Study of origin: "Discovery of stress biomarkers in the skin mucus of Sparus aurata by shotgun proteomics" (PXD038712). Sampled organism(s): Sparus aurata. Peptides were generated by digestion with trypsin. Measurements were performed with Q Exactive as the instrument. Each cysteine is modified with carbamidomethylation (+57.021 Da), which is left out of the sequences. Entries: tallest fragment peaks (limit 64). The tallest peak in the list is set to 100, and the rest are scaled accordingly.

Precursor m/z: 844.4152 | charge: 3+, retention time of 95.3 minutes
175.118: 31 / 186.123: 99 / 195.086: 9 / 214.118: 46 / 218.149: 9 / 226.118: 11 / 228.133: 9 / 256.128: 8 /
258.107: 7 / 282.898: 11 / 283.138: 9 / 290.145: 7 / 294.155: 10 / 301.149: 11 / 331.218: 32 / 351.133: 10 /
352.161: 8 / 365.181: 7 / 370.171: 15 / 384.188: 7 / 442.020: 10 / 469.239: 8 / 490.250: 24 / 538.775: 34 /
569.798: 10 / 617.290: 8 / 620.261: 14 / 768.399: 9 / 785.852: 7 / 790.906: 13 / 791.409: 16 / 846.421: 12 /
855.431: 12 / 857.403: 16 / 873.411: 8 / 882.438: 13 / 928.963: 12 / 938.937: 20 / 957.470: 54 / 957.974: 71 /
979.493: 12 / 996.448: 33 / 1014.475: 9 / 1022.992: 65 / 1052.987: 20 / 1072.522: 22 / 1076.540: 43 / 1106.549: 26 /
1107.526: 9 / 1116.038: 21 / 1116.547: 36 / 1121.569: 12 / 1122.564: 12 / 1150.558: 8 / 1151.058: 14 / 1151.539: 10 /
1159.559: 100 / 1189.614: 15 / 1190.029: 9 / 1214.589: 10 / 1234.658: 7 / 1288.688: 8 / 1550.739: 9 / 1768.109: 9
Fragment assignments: 175.118: y_1 +R, 331.218: y_2 +R, 569.798: y_10^2, 790.906: y_14^2, 855.431: y_15^2 +E, 928.963: y_16^2 +F, 957.470: y_17^2 +G, 1022.992: y_18^2 +M, 1072.522: y_19^2 +V, 1116.038: y_20^2 +S, 1159.559: y_21^2 +S, 214.118: b_2 +NV, 301.149: b_3 +S, 768.399: y_6-17, 1121.569: y_10-17, 1234.658: y_11-17, 846.421: y_15-18^2, 1014.475: y_18-17^2, 1107.526: y_20-17^2, 1150.558: y_21-18^2, 283.138: b_3-18, 370.171: b_4-18, 469.239: b_5-18, 186.123: a_2, 791.409: y_14^2 13C, 957.974: y_17^2 13C, 1116.547: y_20^2 13C, 1122.564: y_10-17 13C, 1151.058: y_21-18^2 13C
Sequence: NVSSVMGFESNQLPANAPIEDRR
Confidence in the match: very high, 99%
Monoisotopic mass: 2530.2234 Da; Bond coverage: 11 of 22; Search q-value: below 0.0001; Observed mass: 2530.224 Da; Order taken from the database: N1-V2, S10-L13, P14-D21